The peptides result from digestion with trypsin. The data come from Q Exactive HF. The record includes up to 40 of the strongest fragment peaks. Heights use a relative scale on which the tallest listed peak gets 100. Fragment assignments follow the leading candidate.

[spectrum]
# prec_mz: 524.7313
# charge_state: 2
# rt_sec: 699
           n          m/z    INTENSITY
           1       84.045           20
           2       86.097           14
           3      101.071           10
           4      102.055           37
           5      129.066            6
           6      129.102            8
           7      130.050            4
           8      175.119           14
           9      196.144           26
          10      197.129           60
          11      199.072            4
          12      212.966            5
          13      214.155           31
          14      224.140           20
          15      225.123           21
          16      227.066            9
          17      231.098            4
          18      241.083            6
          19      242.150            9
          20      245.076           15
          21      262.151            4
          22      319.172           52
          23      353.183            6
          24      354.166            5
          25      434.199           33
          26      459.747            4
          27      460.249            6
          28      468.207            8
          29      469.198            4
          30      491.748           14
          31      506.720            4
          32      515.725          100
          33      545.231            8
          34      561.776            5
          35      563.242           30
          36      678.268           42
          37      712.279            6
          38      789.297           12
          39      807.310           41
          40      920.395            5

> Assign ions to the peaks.
E-H2O immonium (84.05), L/I immonium (86.10), a1 (101.07), E immonium (102.06), y1 (175.12), a2 (214.16), b2-H2O (224.14), b2-NH3 (225.12), int(ED-H2O) (227.07), b2 (242.15), int(ED) (245.08), y2 (262.15), y3 (319.17), b3-H2O (353.18), b3-NH3 (354.17), y4 (434.20), b4-H2O (468.21), b4-NH3 (469.20), precursor-H2O 2+ (515.73), y5-H2O (545.23), y5 (563.24), y6 (678.27), b6-H2O (712.28), y7-H2O (789.30), y7 (807.31), y8 (920.40)

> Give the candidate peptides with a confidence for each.
QLEDEDGSR (99%)

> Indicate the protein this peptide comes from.
Coatomer subunit gamma-1 (COPG1, P53620), residues 239 to 247; it is shared, with other genes numbering 1.